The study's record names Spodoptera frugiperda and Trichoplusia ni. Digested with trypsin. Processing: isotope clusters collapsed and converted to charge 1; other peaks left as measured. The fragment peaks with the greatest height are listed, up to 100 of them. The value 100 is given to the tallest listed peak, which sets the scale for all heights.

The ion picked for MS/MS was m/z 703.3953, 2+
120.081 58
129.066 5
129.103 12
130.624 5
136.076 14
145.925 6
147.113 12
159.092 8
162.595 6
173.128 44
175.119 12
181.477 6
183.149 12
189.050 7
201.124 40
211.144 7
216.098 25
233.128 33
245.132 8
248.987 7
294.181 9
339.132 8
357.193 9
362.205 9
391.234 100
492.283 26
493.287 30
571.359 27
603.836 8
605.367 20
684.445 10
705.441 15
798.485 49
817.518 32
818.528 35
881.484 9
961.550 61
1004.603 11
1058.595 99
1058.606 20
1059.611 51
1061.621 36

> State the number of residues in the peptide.
Peptide length = 12 residues.

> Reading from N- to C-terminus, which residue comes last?
Residue: arginine (R).

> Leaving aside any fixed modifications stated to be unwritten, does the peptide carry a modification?
No.

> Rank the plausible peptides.
* SLFPYNISPVLR 0.99

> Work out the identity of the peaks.
175.119 = y1 +R | 571.359 = y5 | 684.445 = y6 +I | 798.485 = y7 +N | 961.550 = y8 +Y | 1058.595 = y9 +P | 201.124 = b2 +SL | 391.234 = y7-NH3^2 | 173.128 = a2 | 120.081 = F immonium | 136.076 = Y immonium

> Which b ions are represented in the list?
b2.

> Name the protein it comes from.
Protein lines (LOC118276777, A0A9R0DFS4, Spodoptera frugiperda), residues 781 to 792 (shared; other genes: 2).